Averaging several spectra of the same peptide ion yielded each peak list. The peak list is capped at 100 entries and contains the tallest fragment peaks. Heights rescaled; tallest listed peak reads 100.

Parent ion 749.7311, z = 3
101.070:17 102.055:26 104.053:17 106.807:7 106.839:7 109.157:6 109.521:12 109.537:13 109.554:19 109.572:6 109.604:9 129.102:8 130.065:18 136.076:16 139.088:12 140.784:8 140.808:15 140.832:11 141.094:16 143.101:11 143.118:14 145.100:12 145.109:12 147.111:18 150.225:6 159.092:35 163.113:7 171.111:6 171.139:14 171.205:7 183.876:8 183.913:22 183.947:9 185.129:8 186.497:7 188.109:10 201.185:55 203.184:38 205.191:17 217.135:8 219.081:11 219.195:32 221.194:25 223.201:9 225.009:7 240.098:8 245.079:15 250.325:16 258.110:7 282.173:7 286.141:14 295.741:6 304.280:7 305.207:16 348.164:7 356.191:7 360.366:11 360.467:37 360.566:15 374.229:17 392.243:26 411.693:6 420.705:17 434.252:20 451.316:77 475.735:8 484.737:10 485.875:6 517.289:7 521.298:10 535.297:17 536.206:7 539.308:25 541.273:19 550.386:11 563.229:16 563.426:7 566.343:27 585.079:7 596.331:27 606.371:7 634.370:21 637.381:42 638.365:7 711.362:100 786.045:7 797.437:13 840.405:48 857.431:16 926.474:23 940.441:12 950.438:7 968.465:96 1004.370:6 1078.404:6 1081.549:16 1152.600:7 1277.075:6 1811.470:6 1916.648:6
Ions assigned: 451.316: y1, 566.343: y2, 637.381: y3, 392.243: b1, 539.308: b2, 596.331: b3, 711.362: b4, 840.405: b5, 968.465: b6, 1081.549: b7, 1152.600: b8, 521.298: b2-H2O, 950.438: b6-H2O, 286.141: int(AVD), 101.070: immonium Q, 102.055: immonium E, 104.053: immonium M, 305.207: cleaved tag
Plausible peptides: {"[iTRAQ8plex]-SFGDEQLAVDMLADK[iTRAQ8plex]": "99%"}
Theoretical neutral mass: 2246.1714 Da
Bonds covered: 11 of 14
Taxon: Arabidopsis thaliana
Stretches of unproven order: V9-L12

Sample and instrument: Source species: Arabidopsis thaliana. Tandem mass spectra were obtained by HCD.